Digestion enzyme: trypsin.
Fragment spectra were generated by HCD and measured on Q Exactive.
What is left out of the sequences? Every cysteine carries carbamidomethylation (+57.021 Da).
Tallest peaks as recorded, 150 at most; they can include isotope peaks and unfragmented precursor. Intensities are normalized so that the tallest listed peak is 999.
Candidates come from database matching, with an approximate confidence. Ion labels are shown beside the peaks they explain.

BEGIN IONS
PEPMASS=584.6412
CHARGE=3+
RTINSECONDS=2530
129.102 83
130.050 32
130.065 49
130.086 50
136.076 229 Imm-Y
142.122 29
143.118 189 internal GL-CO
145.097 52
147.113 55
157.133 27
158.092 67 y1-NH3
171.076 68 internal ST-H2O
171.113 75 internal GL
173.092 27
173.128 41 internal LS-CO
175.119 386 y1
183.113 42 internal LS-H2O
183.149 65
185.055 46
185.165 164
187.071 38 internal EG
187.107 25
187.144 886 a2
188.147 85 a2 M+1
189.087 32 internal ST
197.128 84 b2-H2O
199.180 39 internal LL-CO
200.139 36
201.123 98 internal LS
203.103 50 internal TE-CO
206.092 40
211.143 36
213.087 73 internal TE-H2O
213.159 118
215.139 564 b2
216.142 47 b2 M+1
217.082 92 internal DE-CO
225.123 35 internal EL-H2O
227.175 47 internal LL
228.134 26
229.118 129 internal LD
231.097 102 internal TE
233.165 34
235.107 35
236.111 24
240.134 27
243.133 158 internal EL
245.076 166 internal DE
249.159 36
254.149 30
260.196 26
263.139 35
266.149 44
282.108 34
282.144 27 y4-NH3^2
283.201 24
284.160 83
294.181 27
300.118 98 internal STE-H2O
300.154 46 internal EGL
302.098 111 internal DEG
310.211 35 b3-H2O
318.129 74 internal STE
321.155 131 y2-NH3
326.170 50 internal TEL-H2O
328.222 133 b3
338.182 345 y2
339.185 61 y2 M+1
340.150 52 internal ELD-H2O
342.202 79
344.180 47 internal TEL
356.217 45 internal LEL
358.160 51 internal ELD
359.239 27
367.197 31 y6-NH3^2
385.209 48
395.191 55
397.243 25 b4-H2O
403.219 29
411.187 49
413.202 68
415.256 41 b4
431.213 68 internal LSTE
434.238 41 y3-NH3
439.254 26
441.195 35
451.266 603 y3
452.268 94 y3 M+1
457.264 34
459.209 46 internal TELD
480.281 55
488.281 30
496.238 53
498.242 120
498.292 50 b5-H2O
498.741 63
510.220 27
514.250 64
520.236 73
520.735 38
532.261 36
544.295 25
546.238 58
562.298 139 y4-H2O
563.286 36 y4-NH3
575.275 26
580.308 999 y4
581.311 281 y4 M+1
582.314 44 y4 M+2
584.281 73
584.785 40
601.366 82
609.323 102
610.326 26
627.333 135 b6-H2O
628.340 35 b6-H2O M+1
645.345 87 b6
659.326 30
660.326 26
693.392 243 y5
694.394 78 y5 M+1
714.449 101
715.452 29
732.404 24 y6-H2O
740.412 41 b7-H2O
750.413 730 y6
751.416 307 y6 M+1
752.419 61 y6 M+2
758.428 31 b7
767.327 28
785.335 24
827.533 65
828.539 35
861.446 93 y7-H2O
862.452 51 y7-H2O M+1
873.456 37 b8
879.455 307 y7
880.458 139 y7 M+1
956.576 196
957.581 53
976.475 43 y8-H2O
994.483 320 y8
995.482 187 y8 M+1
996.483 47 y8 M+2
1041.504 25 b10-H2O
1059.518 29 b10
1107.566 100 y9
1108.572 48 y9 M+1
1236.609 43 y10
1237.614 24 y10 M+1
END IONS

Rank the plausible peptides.
TLLSTELDEGLELYR, probability 99%

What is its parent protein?
Gamma-glutamyl phosphate reductase (proA, A3DC22, Acetivibrio thermocellus), residues 94 to 108.